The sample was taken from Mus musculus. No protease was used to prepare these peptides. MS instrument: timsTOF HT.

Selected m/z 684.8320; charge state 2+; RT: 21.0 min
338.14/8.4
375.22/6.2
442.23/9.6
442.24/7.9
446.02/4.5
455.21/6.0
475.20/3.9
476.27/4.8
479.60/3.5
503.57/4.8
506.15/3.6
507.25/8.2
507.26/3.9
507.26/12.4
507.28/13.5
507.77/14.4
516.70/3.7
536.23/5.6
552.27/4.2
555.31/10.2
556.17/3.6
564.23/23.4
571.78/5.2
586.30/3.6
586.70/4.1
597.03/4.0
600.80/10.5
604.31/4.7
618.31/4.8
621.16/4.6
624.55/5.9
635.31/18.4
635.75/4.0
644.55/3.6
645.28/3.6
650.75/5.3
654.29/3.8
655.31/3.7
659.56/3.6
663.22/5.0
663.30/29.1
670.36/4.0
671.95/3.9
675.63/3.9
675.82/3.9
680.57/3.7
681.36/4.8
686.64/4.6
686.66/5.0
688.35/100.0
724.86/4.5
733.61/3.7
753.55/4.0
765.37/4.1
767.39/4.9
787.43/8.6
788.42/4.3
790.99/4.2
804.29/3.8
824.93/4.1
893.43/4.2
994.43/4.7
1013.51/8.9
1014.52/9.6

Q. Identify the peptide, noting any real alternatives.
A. EPEPEVPDTKLD
Confidence: 99%

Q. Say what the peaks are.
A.
  688.35 y6
  663.30 b6-H2O
  564.23 b5-H2O
  507.77 y9^2+ iso1
  507.26 y9^2+
  555.31 int. PDTKL
  442.23 int. PDTK
  1014.52 y9 iso1
  1013.51 y9
  787.43 y7
  338.14 b3-H2O
  375.22 y3
  455.21 int. EPEV
  571.78 y10^2+
  618.31 b11^2+
  476.27 y4
  994.43 b9
  552.27 int. PEPEV
  675.82 precursor-H2O^2+

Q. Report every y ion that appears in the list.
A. y3, y4, y6, y7, y9 and y10.

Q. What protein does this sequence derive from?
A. Small ribosomal subunit protein uS5m (Mrps5, Q99N87), residues 398 to 409.

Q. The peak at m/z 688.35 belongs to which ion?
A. Peak m/z 688.35 -> y6: the last 6 residues (PDTKLD), charge 1+.

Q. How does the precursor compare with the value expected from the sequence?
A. We calculate m/z 684.8301, so the error is +2.8 ppm.